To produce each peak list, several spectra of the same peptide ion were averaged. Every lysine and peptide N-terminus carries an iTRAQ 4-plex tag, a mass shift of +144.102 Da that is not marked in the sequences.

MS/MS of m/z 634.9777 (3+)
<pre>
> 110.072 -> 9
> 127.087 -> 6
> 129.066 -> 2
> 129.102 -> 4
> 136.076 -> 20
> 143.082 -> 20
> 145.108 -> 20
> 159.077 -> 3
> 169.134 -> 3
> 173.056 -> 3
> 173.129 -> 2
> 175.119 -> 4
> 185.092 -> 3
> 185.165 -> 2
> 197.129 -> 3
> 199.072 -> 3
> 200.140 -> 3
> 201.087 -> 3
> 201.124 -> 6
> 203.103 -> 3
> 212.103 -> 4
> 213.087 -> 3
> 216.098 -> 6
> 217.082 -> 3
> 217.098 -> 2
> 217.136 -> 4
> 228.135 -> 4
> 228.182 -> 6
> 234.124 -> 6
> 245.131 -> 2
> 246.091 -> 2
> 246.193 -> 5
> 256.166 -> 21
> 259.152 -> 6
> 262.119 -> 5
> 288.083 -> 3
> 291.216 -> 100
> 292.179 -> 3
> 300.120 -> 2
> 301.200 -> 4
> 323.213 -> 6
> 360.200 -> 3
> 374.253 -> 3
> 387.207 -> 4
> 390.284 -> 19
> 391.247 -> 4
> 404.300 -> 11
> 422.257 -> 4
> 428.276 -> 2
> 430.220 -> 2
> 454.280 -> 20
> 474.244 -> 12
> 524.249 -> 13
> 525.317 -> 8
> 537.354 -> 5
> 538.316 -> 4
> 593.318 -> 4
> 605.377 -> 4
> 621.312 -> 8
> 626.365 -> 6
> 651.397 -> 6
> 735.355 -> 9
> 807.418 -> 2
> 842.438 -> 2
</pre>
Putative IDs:
1) TYDPNGFSLYYM[Oxidation]K (very likely, 90%)
Modifications: oxidation on M12
Monoisotopic mass: 1901.9113 Da
Intensity explained: 39%
Bond coverage: 4 of 12
Fragment annotation:
ion	m/z
immonium Y	136.076
tag ion	145.108
y1+	291.216
y2-CH4SO+	374.253
y6-NH3++	474.244
b3+	524.249
b4+	621.312
b5+	735.355

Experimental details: The material is from Plasmodium falciparum. Precursor fragmentation: HCD.